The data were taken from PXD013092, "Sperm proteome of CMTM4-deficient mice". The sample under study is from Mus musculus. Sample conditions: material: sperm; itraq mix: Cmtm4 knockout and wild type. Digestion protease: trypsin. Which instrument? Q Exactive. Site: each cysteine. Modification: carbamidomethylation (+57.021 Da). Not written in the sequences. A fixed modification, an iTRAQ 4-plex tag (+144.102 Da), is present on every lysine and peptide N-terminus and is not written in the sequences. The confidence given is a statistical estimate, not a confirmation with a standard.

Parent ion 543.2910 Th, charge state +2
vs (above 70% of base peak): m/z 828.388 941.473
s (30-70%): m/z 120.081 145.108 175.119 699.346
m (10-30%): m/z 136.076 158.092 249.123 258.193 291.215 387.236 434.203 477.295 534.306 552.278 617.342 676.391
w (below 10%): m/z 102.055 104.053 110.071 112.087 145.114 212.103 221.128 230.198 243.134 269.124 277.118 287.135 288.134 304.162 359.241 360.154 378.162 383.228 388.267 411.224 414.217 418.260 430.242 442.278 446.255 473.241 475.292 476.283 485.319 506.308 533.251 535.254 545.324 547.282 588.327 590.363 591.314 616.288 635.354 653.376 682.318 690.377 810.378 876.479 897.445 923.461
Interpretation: IEFTFER (confidence 99%)
PTMs: only the fixed ones; Error: -0.0 ppm; Explained intensity: 54%; Bonds covered: 6 of 6; Species: Mus musculus; Observed mass: 1084.567 Da
Peak identities: 175.119 y1, 304.162 y2, 552.278 y4, 699.346 y5, 828.388 y6, 258.193 b1, 387.236 b2, 534.306 b3, 635.354 b4, 158.092 y1-NH3, 287.135 y2-NH3, 434.203 y3-NH3, 535.254 y4-NH3, 682.318 y5-NH3, 810.378 y6-H2O, 617.342 b4-H2O, 230.198 a1, 359.241 a2, 506.308 a3, 221.128 internal FT-CO, 249.123 internal FT, 277.118 internal EF, 102.055 imm(E), 112.087 imm(R-NH3), 120.081 imm(F), 145.108 tag ion